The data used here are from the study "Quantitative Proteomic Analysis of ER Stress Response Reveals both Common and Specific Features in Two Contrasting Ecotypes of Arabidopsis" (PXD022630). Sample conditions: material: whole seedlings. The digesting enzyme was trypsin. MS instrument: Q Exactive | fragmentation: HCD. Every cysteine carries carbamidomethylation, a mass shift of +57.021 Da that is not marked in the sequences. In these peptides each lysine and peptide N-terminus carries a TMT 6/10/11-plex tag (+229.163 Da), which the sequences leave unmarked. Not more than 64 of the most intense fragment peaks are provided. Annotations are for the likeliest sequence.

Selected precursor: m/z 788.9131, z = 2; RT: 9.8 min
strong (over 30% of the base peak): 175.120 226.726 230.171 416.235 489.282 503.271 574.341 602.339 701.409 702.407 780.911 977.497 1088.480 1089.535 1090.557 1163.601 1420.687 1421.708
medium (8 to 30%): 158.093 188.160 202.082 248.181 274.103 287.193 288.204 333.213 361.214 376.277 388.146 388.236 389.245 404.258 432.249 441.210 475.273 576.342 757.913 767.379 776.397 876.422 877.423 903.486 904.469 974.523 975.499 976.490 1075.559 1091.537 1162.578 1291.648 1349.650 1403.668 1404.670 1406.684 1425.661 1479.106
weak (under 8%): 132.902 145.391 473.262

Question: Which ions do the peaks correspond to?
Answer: 175.120 is y1+, 288.204 is y2+, 489.282 is y4+, 876.422 is y9+, 975.499 is y10+, 287.193 is b1+, 416.235 is b2+, 503.271 is b3+, 602.339 is b4+, 701.409 is b5+, 158.093 is y1-NH3+, 388.236 is a2+, 475.273 is a3+, 574.341 is a4+, 202.082 is internal SGG, 274.103 is internal ADS, 388.146 is internal ADSN, 230.171 is tag ion, 976.490 is y10+ M+1

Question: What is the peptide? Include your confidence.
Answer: GESVVSGGADSNLR (90%)

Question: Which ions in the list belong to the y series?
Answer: y1, y2, y4, y9 and y10.

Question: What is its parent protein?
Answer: Ribosome biogenesis protein WDR12 homolog (WDR12, Q9LF27), residues 412 to 425 (shared; other genes: 1).

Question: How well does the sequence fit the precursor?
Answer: Theoretical m/z = 788.9101, thus error = +3.9 ppm.